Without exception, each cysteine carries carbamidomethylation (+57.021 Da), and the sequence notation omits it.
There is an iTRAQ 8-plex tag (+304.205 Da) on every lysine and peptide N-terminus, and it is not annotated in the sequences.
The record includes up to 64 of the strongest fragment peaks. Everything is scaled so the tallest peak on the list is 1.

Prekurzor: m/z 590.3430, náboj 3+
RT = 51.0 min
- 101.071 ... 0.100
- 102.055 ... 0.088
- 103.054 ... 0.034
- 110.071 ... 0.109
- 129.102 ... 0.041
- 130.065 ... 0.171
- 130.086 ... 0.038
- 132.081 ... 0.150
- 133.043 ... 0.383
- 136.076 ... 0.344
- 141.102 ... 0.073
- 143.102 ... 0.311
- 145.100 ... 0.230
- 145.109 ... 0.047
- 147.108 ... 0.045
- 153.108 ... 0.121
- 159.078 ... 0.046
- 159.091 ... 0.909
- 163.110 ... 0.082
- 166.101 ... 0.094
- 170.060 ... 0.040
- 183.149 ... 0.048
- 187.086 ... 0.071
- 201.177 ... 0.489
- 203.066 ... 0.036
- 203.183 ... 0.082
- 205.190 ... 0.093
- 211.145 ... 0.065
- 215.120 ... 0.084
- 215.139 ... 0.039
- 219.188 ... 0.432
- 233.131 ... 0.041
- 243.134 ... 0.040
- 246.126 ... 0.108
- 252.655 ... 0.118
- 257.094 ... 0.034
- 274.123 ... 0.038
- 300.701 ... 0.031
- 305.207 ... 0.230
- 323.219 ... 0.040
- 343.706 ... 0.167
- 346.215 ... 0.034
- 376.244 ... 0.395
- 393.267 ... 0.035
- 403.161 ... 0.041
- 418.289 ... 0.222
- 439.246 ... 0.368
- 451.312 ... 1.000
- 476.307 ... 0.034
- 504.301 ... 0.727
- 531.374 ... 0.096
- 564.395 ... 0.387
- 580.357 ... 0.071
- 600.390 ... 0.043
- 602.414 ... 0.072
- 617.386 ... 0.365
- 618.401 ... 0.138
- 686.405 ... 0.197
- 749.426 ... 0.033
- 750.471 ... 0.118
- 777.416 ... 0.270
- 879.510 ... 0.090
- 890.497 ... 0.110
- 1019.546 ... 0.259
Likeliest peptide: AQICIEWLK, probability 0.99
Modifications: only the fixed ones; Elemental formula: C67[13C]14H133N19[15N]2O20S; Monoisotopic mass: 1768.0167 Da; Precursor mass error: -5.4 ppm; Intensity explained: 51%; Bond coverage: 8 of 8; Measured neutral mass: 1768.007 Da
Assignments: 101.071 Q immonium | 102.055 E immonium | 133.043 C(cam) immonium | 159.091 W immonium | 305.207 cleaved tag | 376.244 b1 | 403.161 internal-CIE | 451.312 y1 | 476.307 a2 | 504.301 b2 | 564.395 y2 | 617.386 b3 | 750.471 y3 | 777.416 b4 | 879.510 y4 | 890.497 b5 | 1019.546 b6

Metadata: Digestion was done with trypsin. Acquisition instrument: Q Exactive.